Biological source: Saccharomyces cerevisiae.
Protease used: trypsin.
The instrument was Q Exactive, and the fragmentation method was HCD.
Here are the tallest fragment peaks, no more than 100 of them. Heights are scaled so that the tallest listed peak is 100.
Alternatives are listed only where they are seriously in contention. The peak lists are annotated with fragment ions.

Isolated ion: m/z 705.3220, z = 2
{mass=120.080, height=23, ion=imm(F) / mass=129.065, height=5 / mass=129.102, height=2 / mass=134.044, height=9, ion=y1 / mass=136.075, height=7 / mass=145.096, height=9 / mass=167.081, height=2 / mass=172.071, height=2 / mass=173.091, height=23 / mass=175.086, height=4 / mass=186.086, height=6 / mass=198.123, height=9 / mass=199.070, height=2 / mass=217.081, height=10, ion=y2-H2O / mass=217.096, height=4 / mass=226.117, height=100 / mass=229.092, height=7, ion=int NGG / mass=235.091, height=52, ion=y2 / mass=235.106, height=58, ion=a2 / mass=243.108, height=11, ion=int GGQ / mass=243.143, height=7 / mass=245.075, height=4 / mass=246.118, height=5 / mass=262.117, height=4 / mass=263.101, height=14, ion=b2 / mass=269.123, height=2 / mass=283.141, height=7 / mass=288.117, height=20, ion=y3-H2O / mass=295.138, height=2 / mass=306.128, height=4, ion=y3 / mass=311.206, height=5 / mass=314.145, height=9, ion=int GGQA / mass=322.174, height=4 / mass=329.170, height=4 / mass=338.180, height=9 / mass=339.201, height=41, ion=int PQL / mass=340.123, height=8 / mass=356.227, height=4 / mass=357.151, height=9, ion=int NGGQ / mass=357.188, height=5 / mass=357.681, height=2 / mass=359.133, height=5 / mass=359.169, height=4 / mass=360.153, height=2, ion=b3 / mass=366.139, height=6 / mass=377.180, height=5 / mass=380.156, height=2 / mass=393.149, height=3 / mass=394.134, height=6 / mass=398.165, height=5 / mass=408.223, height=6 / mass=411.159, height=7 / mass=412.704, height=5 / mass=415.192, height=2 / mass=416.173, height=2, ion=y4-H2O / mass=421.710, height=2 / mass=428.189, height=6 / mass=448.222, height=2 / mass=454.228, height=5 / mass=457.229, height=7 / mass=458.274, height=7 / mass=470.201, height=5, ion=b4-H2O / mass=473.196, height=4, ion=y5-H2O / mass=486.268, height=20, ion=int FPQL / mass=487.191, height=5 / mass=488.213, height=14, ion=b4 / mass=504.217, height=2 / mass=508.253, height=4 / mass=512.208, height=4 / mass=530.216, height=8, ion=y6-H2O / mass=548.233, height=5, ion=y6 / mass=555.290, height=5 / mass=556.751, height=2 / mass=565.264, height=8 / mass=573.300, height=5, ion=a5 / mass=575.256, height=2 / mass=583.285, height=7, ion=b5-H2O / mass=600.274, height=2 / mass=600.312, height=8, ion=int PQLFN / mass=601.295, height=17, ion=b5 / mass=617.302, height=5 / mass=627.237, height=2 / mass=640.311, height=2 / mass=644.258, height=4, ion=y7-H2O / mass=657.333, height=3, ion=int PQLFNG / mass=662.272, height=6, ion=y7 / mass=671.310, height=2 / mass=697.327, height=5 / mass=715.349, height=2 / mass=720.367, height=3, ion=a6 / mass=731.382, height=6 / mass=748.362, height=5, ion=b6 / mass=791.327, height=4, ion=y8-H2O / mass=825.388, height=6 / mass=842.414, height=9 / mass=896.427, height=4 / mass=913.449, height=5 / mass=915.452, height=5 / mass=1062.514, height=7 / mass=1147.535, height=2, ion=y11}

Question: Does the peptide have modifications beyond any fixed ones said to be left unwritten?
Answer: No, none.

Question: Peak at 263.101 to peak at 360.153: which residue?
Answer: The step is 97.052; proline (P) has residue mass 97.053 and matches it.

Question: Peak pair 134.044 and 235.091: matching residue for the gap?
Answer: The gap equals 101.047 and corresponds to threonine (T), which has a residue mass of 101.048.

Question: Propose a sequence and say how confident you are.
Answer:
  DFPQLFNGGQATD - 0.99

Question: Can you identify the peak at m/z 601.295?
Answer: The peak at m/z 601.295 is b5: the first 5 residues (DFPQL), charge 1+.

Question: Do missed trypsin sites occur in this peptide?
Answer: None were missed.

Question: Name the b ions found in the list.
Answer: b2, b3, b4, b5 and b6.